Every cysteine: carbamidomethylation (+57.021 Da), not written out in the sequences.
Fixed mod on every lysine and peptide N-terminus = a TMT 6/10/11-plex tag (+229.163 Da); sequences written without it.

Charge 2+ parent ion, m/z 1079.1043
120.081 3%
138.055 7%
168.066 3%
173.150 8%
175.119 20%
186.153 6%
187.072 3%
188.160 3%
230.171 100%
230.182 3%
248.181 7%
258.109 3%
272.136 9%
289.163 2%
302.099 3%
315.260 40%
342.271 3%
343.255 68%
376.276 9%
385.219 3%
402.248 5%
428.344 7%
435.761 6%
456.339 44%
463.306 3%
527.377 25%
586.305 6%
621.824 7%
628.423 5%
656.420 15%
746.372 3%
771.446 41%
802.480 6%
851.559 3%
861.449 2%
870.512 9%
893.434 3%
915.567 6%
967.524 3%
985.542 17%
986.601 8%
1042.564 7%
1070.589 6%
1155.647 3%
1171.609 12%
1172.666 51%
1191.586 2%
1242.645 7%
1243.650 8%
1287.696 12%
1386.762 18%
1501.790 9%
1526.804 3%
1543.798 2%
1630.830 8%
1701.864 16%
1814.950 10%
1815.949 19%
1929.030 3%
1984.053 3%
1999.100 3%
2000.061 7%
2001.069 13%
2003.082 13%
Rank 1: IIAEDVDGEALSTLVLNR (99%)
Modifications: only the fixed ones; Chemical formula: C91[13C]4H162N23[15N]O32; Theoretical neutral mass: 2156.1892 Da; Precursor mass error: +2.3 ppm; Share of listed intensity explained: 83%; Species: Homo sapiens; Precursor neutral mass: 2156.194 Da
Identified fragments: 230.171 is whole tag | 343.255 is b1 | 1172.666 is y11 | 456.339 is b2 | 771.446 is b5 | 315.260 is a1 | 527.377 is b3 | 175.119 is y1 | 1815.949 is y17 isotope | 1386.762 is y13 | 985.542 is b7 | 1701.864 is y16 | 656.420 is b4 | 1171.609 is b9 | 1287.696 is y12 | 1814.950 is y17 | 272.136 is y2-NH3 | 1501.790 is y14 | 870.512 is b6 | 1243.650 is b10 isotope | 986.601 is y9 | 1630.830 is y15 | 428.344 is a2 | 1242.645 is b10 | 1042.564 is b8 | 1070.589 is parent-NH3++ | 915.567 is y8 | 802.480 is y7 | 628.423 is a4 | 402.248 is y3 | 302.099 is int DGE | 258.109 is int GEA | 187.072 is int GE | 1155.647 is y11-NH3 | 967.524 is b7-H2O | 385.219 is y3-NH3 | 1543.798 is b13 | 289.163 is y2

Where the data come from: The analysed material came from Homo sapiens. Conditions of this sample: material: lung tissue; clinical group: never-smoker lung adenocarcinoma without EGFR or ALK alteration; extract: tryptic peptides, high-pH reversed-phase fraction, global proteome; fraction: 12. Proteins were proteolysed with trypsin. How were the spectra acquired? On Q Exactive, using HCD.